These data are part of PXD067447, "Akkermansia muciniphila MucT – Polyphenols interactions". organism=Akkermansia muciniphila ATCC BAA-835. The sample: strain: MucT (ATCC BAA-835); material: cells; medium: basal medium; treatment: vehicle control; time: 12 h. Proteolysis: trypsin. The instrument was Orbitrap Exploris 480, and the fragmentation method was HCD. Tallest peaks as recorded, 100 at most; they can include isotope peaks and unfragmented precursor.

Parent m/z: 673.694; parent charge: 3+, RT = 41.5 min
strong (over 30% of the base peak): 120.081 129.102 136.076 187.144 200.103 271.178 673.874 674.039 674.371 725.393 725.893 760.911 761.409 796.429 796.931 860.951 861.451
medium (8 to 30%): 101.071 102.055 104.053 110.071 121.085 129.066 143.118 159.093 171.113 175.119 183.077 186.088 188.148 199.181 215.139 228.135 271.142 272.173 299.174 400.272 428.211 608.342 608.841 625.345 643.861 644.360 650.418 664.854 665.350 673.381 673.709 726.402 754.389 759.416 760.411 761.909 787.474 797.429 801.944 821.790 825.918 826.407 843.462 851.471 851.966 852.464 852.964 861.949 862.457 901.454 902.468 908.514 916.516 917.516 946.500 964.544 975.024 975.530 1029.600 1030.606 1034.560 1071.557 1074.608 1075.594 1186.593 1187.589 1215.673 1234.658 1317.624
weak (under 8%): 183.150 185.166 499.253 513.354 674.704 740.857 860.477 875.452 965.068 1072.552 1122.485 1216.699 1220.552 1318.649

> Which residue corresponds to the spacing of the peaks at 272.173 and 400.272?
The interval measures 128.099 and matches lysine (K), residue mass 128.095.

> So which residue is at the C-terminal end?
Arginine (R).

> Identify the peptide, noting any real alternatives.
  AGGLEAAYAWIEHHLKPR 99%

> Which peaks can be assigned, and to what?
175.12 y1, 272.17 y2, 400.27 y3, 513.35 y4, 650.42 y5, 787.47 y6, 916.52 y7, 1029.60 y8, 1215.67 y9, 608.34 y9++, 643.86 y10++, 725.39 y11++, 760.91 y12++, 796.43 y13++, 860.95 y14++, 129.07 b2, 186.09 b3, 299.17 b4, 428.21 b5, 499.25 b6, 101.07 a2, 271.18 a4, 228.14 GGL internal, 102.06 Imm-E, 110.07 Imm-H, 136.08 Imm-Y, 159.09 Imm-W, 608.84 y9++ M+1, 644.36 y10++ M+1, 725.89 y11++ M+1, 761.41 y12++ M+1, 761.91 y12++ M+2, 796.93 y13++ M+1, 797.43 y13++ M+2, 861.45 y14++ M+1, 861.95 y14++ M+2, 862.46 y14++ M+3, 917.52 y7 M+1, 1030.61 y8 M+1
Likely interfering peptide: AQAVGLYMDGLFEEAHLR, 3+, precursor 674.01. Ions: 200.10 b2, 271.14 b3, 625.35 y5, 754.39 y6, 901.45 y7, 1071.56 y9, 1186.59 y10, 1317.62 y11